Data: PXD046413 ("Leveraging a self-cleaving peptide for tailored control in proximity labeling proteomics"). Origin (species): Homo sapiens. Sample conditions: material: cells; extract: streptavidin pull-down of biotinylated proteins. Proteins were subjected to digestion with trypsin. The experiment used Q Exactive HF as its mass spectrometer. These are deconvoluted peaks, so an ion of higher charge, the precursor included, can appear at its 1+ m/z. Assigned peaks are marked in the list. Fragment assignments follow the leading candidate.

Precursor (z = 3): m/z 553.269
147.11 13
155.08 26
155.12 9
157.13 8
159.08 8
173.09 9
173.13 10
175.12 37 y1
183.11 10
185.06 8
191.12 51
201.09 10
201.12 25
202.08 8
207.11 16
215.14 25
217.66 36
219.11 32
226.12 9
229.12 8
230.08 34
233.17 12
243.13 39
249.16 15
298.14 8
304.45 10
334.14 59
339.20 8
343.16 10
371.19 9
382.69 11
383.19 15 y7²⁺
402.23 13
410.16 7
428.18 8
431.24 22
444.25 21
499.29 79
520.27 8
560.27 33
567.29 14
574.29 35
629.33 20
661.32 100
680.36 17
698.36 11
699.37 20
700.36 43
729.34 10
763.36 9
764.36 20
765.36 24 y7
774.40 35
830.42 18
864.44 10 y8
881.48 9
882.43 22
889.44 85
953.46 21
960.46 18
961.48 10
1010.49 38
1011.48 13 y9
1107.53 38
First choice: KSKMDGM[Oxidation]VPGNHQGR
How sure: moderate
Competing matches: KSKM[Oxidation]DGMVPGNHQGR - very low
Positional isomers that this scan does not fully resolve.
Protein: Exonuclease 3'-5' domain-containing protein 2 (EXD2, Q9NVH0); Location: 319-333; Organism: Homo sapiens; Measured neutral mass: 1656.785 Da